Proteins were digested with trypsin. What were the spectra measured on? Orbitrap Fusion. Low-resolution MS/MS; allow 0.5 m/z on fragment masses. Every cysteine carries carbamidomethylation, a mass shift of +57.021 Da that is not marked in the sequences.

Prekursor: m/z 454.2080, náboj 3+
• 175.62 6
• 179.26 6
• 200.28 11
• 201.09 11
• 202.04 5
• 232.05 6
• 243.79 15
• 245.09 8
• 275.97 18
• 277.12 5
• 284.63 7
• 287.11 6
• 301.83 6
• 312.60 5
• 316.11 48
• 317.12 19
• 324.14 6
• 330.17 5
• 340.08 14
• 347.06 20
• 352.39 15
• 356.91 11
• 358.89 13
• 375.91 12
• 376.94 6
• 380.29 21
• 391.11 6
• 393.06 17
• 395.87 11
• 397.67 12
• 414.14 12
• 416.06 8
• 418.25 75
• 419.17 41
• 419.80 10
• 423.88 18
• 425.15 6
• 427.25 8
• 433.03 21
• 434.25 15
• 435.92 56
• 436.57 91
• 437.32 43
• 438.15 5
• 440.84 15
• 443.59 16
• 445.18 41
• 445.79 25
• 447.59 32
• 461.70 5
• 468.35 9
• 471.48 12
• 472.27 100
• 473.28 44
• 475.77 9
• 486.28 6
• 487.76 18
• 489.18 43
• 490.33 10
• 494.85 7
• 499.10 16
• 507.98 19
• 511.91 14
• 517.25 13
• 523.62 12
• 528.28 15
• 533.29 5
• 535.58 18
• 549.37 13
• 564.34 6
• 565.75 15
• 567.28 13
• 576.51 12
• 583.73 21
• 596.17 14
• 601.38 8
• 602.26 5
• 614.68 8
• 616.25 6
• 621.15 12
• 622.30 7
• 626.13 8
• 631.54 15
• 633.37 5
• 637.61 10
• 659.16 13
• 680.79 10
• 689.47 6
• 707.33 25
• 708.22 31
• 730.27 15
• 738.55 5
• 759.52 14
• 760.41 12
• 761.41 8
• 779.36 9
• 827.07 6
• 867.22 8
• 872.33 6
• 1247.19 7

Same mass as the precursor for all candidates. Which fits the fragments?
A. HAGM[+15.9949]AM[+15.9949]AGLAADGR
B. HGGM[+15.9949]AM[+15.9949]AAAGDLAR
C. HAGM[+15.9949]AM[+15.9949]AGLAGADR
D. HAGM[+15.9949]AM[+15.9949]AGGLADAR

Select A (HAGM[+15.9949]AM[+15.9949]AGLAADGR). How many b and y ions match? 19 for A, 9 for B, 16 for C and 10 for D.

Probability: 99%
Fragment assignments: 232.05 y2; 347.06 y3; 418.25 y4; 489.18 y5; 245.09 y5++; 301.83 y6++; 659.16 y7; 730.27 y8; 316.11 b6++; 380.29 b8++; 872.33 b9; 436.57 b9++; 472.27 b10++; 507.98 b11++; 490.33 y5 M+1